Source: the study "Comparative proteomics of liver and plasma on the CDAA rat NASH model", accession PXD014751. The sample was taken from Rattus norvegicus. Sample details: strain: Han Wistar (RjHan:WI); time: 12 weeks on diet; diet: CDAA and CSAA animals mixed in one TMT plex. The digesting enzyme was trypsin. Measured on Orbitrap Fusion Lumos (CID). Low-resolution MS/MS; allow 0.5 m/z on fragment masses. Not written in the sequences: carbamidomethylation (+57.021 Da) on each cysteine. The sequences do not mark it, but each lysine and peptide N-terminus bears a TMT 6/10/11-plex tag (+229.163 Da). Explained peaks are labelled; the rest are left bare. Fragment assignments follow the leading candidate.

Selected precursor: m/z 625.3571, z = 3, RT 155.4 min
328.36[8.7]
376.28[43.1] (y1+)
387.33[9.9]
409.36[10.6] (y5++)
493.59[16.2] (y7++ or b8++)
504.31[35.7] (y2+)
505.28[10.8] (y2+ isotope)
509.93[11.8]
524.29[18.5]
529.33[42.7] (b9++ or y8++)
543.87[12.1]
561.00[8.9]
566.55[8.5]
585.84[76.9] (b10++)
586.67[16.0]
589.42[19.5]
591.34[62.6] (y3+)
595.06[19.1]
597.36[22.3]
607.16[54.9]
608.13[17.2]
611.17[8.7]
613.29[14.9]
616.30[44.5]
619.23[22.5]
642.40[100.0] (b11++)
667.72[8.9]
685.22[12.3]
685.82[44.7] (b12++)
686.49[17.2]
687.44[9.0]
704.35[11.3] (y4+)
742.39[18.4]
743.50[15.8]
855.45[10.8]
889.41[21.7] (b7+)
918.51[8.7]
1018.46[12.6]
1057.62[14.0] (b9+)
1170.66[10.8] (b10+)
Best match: ASSLDDAPALISQK, 99%
Mass error: -3.6 ppm | Backbone bonds with an ion: 6 of 13 | Species: Rattus norvegicus | Specificity: one end was not made by the enzyme | Order taken from the database: A1-A7, P8-A9